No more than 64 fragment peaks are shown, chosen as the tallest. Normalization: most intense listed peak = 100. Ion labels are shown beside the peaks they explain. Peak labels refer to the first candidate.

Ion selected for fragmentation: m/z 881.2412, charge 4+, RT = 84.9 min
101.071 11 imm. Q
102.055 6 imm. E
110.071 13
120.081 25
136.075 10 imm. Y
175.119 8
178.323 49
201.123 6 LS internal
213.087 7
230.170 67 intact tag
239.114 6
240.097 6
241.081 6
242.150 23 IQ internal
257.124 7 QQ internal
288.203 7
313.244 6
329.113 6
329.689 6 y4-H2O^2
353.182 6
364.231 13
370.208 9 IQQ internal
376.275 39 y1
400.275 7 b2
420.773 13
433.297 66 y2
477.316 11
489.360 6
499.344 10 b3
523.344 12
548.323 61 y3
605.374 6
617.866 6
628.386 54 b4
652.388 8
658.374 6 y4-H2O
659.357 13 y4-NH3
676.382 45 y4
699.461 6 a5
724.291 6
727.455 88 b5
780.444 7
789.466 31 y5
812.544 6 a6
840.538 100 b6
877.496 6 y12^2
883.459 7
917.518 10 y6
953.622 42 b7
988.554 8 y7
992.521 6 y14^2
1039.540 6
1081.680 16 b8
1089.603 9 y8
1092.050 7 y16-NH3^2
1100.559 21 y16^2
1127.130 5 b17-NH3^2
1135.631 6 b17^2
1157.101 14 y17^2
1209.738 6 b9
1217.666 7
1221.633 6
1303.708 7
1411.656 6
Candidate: [TMT6plex]-GLVEVIIQQLSEDDK[TMT6plex]GSYTAQLQDGK[TMT6plex] (99%)
Modified residues: a TMT 6/10/11-plex tag on the N-terminus, a TMT 6/10/11-plex tag on K15 and a TMT 6/10/11-plex tag on K26 | Chemical formula: C146[13C]12H260N35[15N]3O51 | Theoretical neutral mass: 3520.9233 Da | Mass error: +3.5 ppm | Matched intensity: 75% | Bond coverage: 20 of 25 | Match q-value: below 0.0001 | Protein: Myomesin-3 (Myom3, A2ABU4) | Taxon: Mus musculus | Observed mass: 3520.936 Da

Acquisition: Taxon: Mus musculus. Sample conditions: strain: C57BL/6J; material: quadriceps muscle; extract: TiO2 phosphopeptide enrichment (acetyl-lysine flow-through); sex: female; mixed groups: young, aged, aged + Corylin, pooled reference. The sample was digested using trypsin. Run on Orbitrap Fusion Lumos.